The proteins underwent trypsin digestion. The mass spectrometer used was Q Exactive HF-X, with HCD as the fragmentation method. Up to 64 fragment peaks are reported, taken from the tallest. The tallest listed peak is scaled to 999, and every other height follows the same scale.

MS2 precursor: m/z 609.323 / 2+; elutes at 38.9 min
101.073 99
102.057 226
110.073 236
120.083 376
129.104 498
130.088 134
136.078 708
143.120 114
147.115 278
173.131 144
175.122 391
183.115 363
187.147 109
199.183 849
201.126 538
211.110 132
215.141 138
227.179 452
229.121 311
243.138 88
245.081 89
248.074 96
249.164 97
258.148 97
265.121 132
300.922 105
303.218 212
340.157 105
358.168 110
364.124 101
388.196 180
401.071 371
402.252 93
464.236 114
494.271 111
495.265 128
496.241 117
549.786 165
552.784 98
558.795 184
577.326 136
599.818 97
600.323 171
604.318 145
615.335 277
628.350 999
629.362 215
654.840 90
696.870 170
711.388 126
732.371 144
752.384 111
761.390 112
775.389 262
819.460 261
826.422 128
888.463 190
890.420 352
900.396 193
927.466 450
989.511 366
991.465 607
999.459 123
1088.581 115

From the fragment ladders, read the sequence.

The precursor is at m/z 609.323, its charge is 2+, and its neutral mass is 1216.631 Da.

y series, reading in from the C-terminus, initial value water plus a proton (19.018):
y1 175.122: +156.104 = R
y3 402.252: +227.130 = possibly A + R, or L/I + N, or Q + V
y5 628.350: +226.098 = possibly E + P
y6 775.389: +147.039 = M(+15.99)
y7 890.420: +115.031 = D
y8 991.465: +101.045 = T
MH+ - last y ion: 226.17 = tentatively L/I + L/I

Together the steps give [226.17]TDM[+15.9949][226.098][227.130]R, with each open stretch written as its mass.

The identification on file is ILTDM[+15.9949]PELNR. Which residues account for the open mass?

IL weighs 226.168, for the gap of 226.17.
PE weighs 226.095, for the gap of 226.098.
LN weighs 227.127, for the gap of 227.130.
Calculated mass 1216.612 Da; observed 1216.631 Da.

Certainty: firm
Fragment assignments:
ion	m/z
imm. E	102.057
y1	175.122
a2	199.183
b2	227.179
internal TDM[+15.9949]	364.124
y6^2	388.196
y3	402.252
y8-CH4SO^2	464.236
y8^2	496.241
y9^2	552.784
parent-CH4SO^2	577.326
parent-H2O^2	600.323
y5	628.350
y6-CH4SO	711.388
y6	775.389
y7-CH4SO	826.422
y7	890.420
y8-CH4SO	927.466
y8	991.465